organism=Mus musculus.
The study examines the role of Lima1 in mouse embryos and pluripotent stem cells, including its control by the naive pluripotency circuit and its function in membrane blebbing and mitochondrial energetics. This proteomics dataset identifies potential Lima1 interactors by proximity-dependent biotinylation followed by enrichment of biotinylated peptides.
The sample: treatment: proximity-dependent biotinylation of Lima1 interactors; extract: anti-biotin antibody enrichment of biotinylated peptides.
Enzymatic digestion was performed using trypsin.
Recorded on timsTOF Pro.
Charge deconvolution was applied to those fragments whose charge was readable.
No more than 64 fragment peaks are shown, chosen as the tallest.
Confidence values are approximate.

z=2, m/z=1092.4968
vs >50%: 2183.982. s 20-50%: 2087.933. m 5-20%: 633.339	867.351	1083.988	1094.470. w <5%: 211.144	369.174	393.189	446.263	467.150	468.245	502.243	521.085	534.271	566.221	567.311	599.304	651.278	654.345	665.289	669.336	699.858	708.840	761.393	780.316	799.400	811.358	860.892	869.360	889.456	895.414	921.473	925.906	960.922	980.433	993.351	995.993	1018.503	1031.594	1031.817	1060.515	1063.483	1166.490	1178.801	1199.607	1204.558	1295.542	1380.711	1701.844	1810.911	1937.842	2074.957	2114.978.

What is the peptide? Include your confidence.
VFSWLQQEGELSEEEM[Oxidation]AR (prob. 0.99)

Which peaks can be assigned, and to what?
393.189 (y3) | 502.243 (b4-H2O) | 633.339 (b5) | 651.278 (y5) | 761.393 (b6) | 780.316 (y6) | 867.351 (y7) | 889.456 (b7) | 925.906 (y15^2) | 960.922 (y16-NH3^2) | 980.433 (y8) | 1018.503 (b8) | 1083.988 (p-NH3^2) | 1166.490 (y10) | 1204.558 (b10) | 1295.542 (y11) | 1937.842 (y16) | 2183.982 (p)